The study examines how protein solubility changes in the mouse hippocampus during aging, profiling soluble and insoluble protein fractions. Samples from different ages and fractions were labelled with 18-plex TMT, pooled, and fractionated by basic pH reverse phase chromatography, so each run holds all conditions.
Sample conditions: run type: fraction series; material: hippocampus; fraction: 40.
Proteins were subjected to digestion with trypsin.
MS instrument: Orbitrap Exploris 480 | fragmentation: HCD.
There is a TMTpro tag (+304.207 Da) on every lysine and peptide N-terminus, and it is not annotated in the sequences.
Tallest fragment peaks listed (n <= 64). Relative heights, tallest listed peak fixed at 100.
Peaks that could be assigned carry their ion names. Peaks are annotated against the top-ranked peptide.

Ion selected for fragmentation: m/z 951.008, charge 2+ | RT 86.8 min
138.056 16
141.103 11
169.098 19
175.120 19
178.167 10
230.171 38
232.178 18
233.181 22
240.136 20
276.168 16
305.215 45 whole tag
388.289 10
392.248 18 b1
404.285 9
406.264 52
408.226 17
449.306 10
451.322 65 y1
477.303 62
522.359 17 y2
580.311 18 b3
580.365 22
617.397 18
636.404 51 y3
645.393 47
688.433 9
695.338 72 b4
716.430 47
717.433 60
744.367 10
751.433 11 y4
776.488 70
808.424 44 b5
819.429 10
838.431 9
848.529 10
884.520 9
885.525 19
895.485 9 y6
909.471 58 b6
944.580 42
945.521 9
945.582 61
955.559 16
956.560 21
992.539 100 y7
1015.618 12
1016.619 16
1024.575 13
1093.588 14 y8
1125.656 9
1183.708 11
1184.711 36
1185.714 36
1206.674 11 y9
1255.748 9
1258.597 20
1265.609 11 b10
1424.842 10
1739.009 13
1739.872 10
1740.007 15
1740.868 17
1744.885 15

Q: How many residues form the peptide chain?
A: The peptide has 13 residues.

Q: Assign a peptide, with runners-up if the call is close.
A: SGMDLTPGSDNAK
Chance of being right: 0.99